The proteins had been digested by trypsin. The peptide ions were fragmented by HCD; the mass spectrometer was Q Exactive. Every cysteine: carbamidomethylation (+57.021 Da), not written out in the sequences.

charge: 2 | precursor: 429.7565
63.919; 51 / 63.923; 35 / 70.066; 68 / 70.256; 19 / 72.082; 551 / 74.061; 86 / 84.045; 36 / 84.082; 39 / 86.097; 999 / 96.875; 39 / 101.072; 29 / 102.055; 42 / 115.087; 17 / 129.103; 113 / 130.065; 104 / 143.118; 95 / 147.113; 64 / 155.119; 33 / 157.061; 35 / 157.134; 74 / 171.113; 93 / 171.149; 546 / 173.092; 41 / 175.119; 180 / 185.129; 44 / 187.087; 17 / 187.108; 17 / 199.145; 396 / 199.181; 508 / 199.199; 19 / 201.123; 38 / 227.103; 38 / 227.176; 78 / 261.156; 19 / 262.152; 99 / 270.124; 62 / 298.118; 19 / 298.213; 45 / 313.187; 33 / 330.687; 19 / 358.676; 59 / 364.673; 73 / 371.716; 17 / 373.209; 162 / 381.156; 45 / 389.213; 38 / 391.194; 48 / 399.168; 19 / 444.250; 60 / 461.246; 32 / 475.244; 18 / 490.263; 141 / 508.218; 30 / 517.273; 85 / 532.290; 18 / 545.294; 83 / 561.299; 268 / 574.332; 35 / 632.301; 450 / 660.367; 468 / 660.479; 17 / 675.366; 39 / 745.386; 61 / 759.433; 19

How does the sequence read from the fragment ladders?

The precursor appears at m/z 429.7565 with charge 2+; its neutral mass is 857.498 Da.

y ladder, starting at 19.018 for water plus a proton, read from the C-terminus:
y1 175.119: +156.101 = R
y2 262.152: +87.033 = S
y3 391.194: +129.042 = E
y4 490.263: +99.069 = V
y5 561.299: +71.036 = A
y6 660.367: +99.068 = V
y7 759.433: +99.066 = V
From the end of the y ladder to the whole peptide (MH+): 99.07 = V

In the b series, reading runs from the N-terminus and begins at a proton (1.007):
b2 199.145: +198.138 = a mass that would fit V + V
b3 298.213: +99.068 = V

matched_peptide = VVVAVESR; calculated_mass = 857.497 Da.

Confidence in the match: 0.99
Marked peaks: 72.082 (imm(V)) | 84.045 (imm(E-H2O)) | 102.055 (imm(E)) | 171.149 (a2) | 175.119 (y1) | 199.145 (b2) | 262.152 (y2) | 298.213 (b3) | 330.687 (y6++) | 391.194 (y3) | 490.263 (y4) | 561.299 (y5) | 660.367 (y6) | 759.433 (y7)